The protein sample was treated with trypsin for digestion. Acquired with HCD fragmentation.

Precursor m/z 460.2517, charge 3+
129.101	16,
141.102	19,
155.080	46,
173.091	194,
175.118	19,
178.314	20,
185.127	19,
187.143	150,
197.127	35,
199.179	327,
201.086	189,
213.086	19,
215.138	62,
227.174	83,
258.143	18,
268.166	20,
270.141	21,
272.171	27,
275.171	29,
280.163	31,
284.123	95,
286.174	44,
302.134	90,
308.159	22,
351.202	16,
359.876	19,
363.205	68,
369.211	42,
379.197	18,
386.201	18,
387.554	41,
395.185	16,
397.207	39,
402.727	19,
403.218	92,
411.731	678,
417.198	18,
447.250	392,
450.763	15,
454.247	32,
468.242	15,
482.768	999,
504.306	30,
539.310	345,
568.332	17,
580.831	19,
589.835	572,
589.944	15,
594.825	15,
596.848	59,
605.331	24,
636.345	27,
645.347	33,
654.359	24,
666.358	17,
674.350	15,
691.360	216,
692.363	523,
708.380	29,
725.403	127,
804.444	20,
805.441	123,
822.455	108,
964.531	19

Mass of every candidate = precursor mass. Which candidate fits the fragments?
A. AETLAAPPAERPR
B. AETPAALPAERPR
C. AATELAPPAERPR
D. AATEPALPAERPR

The answer is A. b and y ions matched in the spectrum: 14 for A, 9 for B, 8 for C and 5 for D.

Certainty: near certain, 99%
Matched peaks: 173.091 (a2), 175.118 (y1), 185.127 (int LA), 187.143 (int TL-CO), 197.127 (int TL-H2O), 201.086 (b2), 215.138 (int TL), 268.166 (int TLA-H2O), 272.171 (y2), 284.123 (b3-H2O), 286.174 (int TLA), 302.134 (b3), 359.876 (y10^3), 363.205 (y6^2), 397.207 (b4-H2O), 402.727 (y7-H2O^2), 403.218 (y7-NH3^2), 411.731 (y7^2), 447.250 (y8^2), 454.247 (parent-H2O^3), 468.242 (b5-H2O), 482.768 (y9^2), 539.310 (y10^2), 580.831 (y11-H2O^2), 589.835 (y11^2), 645.347 (y12-H2O^2), 654.359 (y12^2), 708.380 (y6-NH3), 725.403 (y6), 804.444 (y7-H2O), 822.455 (y7), 964.531 (y9)